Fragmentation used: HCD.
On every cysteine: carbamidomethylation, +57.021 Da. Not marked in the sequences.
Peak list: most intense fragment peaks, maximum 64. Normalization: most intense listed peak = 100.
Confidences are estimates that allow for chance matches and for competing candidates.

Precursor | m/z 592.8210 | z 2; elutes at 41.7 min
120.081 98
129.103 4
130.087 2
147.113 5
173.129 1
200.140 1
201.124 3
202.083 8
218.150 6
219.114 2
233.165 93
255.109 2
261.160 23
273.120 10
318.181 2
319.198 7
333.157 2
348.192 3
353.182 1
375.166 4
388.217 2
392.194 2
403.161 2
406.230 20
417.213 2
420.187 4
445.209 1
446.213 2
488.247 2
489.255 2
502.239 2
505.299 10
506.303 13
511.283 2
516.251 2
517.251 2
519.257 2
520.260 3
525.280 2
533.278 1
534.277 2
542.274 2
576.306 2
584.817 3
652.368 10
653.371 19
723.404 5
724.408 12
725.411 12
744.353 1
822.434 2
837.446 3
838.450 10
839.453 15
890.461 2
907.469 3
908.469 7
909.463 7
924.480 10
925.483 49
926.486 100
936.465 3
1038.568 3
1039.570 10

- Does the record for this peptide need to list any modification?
  No reportable modification.

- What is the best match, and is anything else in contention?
  FLSNAFVSTAK
How sure: very high, 99%

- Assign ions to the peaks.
  120.081,Imm-F
129.103,y1-H2O
130.087,y1-NH3
147.113,y1
200.140,y2-H2O
201.124,y2-NH3
202.083,SN internal
218.150,y2
219.114,AF internal
233.165,a2
255.109,SNA-H2O internal
261.160,b2
273.120,SNA internal
318.181,AFV internal
319.198,y3
333.157,NAF internal
348.192,b3
388.217,y4-H2O
406.230,y4
420.187,SNAF internal
445.209,b4-NH3
505.299,y5
516.251,b5-NH3
533.278,b5
652.368,y6
723.404,y7
837.446,y8
924.480,y9